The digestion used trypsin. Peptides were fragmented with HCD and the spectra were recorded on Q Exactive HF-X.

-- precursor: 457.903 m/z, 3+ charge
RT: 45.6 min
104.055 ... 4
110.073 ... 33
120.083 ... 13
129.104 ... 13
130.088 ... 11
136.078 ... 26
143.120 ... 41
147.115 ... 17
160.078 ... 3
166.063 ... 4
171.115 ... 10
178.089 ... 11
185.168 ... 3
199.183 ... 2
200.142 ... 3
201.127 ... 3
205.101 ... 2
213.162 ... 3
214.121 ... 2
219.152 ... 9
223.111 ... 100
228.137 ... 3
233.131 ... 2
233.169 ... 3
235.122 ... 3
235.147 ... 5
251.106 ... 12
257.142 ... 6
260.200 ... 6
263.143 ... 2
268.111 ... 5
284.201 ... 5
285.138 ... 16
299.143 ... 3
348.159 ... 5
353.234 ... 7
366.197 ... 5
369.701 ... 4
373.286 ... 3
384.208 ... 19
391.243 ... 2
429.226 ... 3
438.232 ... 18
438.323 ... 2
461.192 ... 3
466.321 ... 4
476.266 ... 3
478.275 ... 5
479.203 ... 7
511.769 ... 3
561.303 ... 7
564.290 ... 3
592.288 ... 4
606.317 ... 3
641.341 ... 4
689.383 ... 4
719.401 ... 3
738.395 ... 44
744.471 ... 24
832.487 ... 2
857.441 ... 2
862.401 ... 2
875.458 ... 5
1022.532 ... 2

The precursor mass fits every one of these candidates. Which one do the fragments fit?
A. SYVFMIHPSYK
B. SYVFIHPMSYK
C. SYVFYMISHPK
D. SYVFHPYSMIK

Candidate D, SYVFHPYSMIK.

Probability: 99%
Annotated peaks: {"a2": 223.111, "y6": 738.395, "imm H": 110.073, "imm Y": 136.078, "VFH internal": 384.208, "y7++": 438.232, "y1": 147.115, "FH internal": 285.138, "y1-H2O": 129.104, "imm F": 120.083, "b2": 251.106, "y1-NH3": 130.088, "y9++": 561.303, "PYSM internal": 479.203, "y2": 260.200, "FH-CO internal": 257.142, "YV-CO internal": 235.147, "PYS internal": 348.159, "y4": 478.275, "y7": 875.458, "y5": 641.341, "y6++": 369.701, "PYSMI internal": 592.288, "imm M": 104.055, "y8++": 511.769, "y7-H2O++": 429.226, "HP internal": 235.122, "y7-H2O": 857.441, "y3": 391.243, "YV internal": 263.143, "y8": 1022.532}
Likely also present: RPVITEATMLITDDKK (4+), giving b3 353.234, b4 466.321, y5 606.317, y6 719.401, y7 832.487